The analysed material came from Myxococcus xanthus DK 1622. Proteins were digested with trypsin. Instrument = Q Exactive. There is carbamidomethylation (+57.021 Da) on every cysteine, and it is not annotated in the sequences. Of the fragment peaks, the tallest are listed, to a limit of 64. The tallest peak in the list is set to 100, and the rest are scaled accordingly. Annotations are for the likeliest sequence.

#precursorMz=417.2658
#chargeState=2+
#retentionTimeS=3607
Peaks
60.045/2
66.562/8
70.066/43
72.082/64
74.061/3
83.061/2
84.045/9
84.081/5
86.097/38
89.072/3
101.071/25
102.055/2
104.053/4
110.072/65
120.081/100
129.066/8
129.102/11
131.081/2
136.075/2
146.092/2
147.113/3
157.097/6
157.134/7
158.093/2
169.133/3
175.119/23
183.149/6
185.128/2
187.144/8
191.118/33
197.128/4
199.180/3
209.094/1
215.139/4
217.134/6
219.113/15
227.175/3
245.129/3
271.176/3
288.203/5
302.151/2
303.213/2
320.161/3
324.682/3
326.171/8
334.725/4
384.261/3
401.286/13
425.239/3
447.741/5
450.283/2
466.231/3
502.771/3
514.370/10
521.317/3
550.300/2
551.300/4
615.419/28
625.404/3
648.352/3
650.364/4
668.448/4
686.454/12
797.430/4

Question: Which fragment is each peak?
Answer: 175.119 = y(1), 288.203 = y(2), 401.286 = y(3), 514.370 = y(4), 615.419 = y(5), 686.454 = y(6), 219.113 = b(2), 320.161 = b(3), 158.093 = y(1)-NH3, 271.176 = y(2)-NH3, 384.261 = y(3)-NH3, 668.448 = y(6)-H2O, 334.725 = y(6)-H2O 2+, 302.151 = b(3)-H2O, 191.118 = a(2), 187.144 = int(TI-CO), 197.128 = int(TI-H2O), 199.180 = int(IL-CO), 215.139 = int(TI), 227.175 = int(IL), 74.061 = immonium T, 86.097 = immonium L/I, 120.081 = immonium F

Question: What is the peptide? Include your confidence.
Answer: FATILLR (99%)

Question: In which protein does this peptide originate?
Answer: Glycosyl transferase, WecB/TagA/CpsF family (MXAN_7451, Q1CVL7), residues 253 to 259.

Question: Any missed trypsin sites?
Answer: Zero.

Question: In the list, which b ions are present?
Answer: b2 and b3.